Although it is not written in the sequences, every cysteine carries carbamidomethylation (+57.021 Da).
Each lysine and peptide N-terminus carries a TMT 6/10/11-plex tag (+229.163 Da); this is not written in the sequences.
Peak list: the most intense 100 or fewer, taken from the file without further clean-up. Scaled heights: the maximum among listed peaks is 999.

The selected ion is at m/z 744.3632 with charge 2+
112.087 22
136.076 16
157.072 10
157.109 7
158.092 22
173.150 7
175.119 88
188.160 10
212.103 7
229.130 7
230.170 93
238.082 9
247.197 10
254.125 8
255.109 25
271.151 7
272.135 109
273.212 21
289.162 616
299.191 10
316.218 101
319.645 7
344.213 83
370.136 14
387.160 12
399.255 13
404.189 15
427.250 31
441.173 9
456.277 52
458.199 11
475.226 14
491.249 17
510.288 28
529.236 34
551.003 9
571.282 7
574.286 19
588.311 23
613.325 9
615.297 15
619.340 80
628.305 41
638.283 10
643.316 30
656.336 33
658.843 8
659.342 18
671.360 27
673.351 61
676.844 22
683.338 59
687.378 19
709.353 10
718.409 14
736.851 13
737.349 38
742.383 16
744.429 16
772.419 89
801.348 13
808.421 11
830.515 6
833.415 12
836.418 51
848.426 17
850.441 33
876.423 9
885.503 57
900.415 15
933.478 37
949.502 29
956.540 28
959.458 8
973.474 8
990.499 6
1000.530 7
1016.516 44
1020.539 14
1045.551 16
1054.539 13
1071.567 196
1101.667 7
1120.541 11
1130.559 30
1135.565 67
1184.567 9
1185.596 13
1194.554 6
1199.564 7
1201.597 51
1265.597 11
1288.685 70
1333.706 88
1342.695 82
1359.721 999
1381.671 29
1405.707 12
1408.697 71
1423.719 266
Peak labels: R-NH3 immonium 112.087, Y immonium 136.076, y1-H2O 157.109, y1-NH3 158.092, y1 175.119, cleaved tag 230.170, y2-H2O 271.151, y2-NH3 272.135, y2 289.162, a1 316.218, b1 344.213, y3-NH3 387.160, y3 404.189, b2-CH4SO 427.250, y4-NH3 458.199, y4 475.226, b2 491.249, y5-NH3 571.282, b3-CH4SO 574.286, y5 588.311, b3 638.283, y6 687.378, b4-CH4SO 737.349, b4 801.348, y7-NH3 833.415, b5-CH4SO 836.418, y7 850.441, b5 900.415, y8-CH4SO 933.478, b6-CH4SO 949.502, b7-CH4SO 1020.539, b8-CH4SO 1135.565, b8 1199.564
Shortlist: {"NM[Oxidation]M[Oxidation]YVLADNR": "confident"}
Error: +0.5 ppm
Bonds covered: 9 of 9
Source protein: ATP synthase subunit delta (atpH, P63658)
Protein positions: 74-83
Taxon: Staphylococcus aureus
Measured neutral mass: 1486.712 Da

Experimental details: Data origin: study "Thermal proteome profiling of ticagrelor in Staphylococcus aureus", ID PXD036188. The sample was prepared from Staphylococcus aureus. Conditions of this sample: tmt mix: ticagrelor doses and temperatures (2D thermal proteome profiling). Digestion protease: trypsin. Analysis was carried out on Q Exactive.